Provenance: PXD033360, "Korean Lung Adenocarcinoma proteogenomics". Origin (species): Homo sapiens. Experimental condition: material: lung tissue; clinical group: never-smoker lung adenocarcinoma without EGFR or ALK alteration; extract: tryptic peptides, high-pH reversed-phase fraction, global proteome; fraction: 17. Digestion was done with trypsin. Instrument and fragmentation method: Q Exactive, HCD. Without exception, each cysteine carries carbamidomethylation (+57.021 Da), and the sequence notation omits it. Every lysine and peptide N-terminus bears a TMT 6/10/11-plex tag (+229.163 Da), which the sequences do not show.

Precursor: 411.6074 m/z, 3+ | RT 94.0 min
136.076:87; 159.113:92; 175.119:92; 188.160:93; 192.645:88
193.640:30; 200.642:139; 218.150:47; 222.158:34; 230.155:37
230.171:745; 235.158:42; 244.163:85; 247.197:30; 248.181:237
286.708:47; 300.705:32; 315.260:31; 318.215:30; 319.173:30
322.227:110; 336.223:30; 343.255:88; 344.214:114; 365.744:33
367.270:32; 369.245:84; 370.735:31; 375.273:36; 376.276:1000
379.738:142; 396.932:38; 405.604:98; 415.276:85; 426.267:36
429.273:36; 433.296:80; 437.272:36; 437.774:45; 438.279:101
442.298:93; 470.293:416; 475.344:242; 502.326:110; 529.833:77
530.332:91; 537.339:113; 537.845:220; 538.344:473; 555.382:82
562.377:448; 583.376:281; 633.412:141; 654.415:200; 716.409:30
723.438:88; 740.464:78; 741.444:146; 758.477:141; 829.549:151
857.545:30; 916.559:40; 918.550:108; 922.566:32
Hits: {"RTLASVK": "99%"}
Mods: only the fixed ones
Source protein: Coatomer subunit alpha (COPA, P53621)
Protein's organism: Homo sapiens
Precursor neutral mass: 1231.800 Da
Explained peaks:
y1: 376.276
y2: 475.344
y3: 562.377
y4: 633.412
b1++: 193.640
b2++: 244.163
b3++: 300.705
b4++: 336.223
b5: 758.477
b5++: 379.738
b6: 857.545
b6++: 429.273
b2-NH3: 470.293
b2-H2O++: 235.158
b3-NH3: 583.376
b4-NH3: 654.415
b5-H2O: 740.464
b5-NH3: 741.444
b5-H2O++: 370.735
a6: 829.549
prec-H2O+++: 405.604
tag ion: 230.171